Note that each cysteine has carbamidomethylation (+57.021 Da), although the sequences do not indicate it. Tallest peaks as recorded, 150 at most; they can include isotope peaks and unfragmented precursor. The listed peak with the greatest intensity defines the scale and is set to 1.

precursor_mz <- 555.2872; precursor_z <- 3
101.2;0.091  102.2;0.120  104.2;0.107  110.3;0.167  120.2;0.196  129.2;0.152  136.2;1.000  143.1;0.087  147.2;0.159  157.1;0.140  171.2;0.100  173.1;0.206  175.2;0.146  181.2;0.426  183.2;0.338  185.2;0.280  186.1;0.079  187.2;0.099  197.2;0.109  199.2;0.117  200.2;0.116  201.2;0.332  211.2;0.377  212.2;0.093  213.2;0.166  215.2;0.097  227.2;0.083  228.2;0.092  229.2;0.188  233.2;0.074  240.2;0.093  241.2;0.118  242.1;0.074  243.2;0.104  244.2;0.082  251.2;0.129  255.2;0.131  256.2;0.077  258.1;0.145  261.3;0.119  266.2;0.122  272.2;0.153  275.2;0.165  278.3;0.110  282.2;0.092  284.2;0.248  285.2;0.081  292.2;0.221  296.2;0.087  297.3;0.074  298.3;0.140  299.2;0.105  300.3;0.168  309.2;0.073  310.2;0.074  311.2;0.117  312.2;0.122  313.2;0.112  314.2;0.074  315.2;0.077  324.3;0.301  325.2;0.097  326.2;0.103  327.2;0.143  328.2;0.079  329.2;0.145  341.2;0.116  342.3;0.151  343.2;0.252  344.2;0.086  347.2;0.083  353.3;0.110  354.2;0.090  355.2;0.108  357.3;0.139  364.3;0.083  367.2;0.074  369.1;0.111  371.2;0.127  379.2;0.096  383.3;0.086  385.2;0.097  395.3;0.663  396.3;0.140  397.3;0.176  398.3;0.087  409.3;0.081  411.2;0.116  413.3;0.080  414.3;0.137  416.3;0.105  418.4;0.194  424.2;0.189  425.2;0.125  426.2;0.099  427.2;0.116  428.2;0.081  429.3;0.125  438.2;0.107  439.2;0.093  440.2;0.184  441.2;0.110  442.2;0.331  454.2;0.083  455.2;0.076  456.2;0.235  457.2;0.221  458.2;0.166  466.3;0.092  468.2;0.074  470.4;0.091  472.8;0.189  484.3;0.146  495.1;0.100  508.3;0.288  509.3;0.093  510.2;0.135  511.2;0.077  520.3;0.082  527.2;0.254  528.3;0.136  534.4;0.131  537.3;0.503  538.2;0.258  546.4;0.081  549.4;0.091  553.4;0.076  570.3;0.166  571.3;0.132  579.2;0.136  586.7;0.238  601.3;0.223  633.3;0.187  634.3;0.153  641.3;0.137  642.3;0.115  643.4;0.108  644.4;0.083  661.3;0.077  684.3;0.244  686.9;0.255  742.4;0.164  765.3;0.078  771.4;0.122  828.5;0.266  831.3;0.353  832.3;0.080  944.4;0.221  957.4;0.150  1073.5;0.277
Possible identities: {"YQSLVELFEHAATR": 0.99}
Molecular formula: C75H114N20O23; Calculated mass: 1662.8366 Da; Precursor error: +1.9 ppm; Observed mass: 1662.840 Da; Residues the ladder does not order: Y1-Q2, S3-L4, E9-A11, A12-T13
Fragment matches: Y immonium (136.2), y1 (175.2), y2-H2O (258.1), b2 (292.2), y3-H2O (329.2), y3 (347.2), y7 2+ (416.3), y8 2+ (472.8), y9 2+ (537.3), y10 2+ (586.7), y6 (684.3), y12 2+ (686.9), y7 (831.3), y7 M+1 (832.3), y8 (944.4), y9 (1073.5)

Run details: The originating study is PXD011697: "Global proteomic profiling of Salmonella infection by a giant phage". The sample comes from Salmonella phage SPN3US. The sample: material: cells; medium: M9CA medium with glucose. The peptides come from proteins digested with trypsin. Spectra from Orbitrap Fusion Lumos. Fragment tolerance: 0.5 m/z.